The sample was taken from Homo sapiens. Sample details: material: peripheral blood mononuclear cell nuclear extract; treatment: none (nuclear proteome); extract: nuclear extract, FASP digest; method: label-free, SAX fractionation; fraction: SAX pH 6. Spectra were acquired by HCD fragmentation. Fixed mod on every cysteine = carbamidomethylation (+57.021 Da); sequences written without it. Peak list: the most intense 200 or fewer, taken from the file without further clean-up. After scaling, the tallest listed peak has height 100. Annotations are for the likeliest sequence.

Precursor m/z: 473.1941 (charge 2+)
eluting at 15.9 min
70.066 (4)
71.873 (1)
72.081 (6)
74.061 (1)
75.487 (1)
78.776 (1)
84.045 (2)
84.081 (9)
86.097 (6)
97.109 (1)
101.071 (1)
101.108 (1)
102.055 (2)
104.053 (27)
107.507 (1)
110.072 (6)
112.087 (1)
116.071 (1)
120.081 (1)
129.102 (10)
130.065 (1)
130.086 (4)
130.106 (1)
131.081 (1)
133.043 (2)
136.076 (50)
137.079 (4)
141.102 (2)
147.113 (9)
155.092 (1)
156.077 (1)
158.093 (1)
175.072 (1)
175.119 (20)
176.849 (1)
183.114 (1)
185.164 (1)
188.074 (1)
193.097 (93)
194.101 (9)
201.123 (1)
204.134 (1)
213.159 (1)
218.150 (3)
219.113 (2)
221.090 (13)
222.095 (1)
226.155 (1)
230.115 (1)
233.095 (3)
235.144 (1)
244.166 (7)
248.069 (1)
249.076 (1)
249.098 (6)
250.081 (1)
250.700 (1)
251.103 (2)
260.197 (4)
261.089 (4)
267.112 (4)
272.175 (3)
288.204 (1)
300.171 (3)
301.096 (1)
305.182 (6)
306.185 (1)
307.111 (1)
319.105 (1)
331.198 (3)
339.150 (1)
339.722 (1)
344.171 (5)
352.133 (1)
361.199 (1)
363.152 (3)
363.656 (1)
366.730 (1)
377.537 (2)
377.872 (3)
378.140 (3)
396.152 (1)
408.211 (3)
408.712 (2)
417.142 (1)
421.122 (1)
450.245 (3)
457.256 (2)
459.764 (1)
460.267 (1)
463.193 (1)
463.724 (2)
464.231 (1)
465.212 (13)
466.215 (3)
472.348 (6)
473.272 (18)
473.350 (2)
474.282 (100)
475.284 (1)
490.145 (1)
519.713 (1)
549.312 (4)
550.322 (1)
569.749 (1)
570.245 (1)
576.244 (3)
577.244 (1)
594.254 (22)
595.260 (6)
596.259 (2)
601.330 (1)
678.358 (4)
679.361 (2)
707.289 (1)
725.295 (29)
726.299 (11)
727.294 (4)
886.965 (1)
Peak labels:
| m/z | ion |
|---|---|
| 84.05 | imm(E-18) |
| 84.08 | imm(K-17) |
| 101.11 | imm(K) |
| 102.06 | imm(E) |
| 104.05 | imm(M) |
| 129.10 | y1-18 |
| 130.09 | y1-17 |
| 130.11 | y1-18 iso1 |
| 133.04 | imm(C(cam)) |
| 136.08 | imm(Y) |
| 137.08 | imm(Y) iso1 |
| 147.11 | y1 |
| 193.10 | a2 |
| 194.10 | a2 iso1 |
| 201.12 | y2-17 |
| 218.15 | y2 |
| 221.09 | b2 |
| 222.10 | b2 iso1 |
| 233.10 | int(ME-28) |
| 248.07 | int(CS) |
| 261.09 | int(ME) |
| 301.10 | int(CSA-18) |
| 305.18 | y3 |
| 306.19 | y3 iso1 |
| 319.11 | int(CSA) |
| 352.13 | b3 |
| 363.15 | y6^2 |
| 363.66 | y6^2 iso1 |
| 421.12 | int(MEC) |
| 465.21 | y4 |
| 466.22 | y4 iso1 |
| 576.24 | y5-18 |
| 577.24 | y5-18 iso1 |
| 594.25 | y5 |
| 595.26 | y5 iso1 |
| 596.26 | y5 iso2 |
| 707.29 | y6-18 |
| 725.30 | y6 |
| 726.30 | y6 iso1 |
Top candidate: GYMECSAK
Certainty: high
Modified residues: only the fixed ones | Precursor error: +0.5 ppm | Matched intensity: 56% | Taxon: Homo sapiens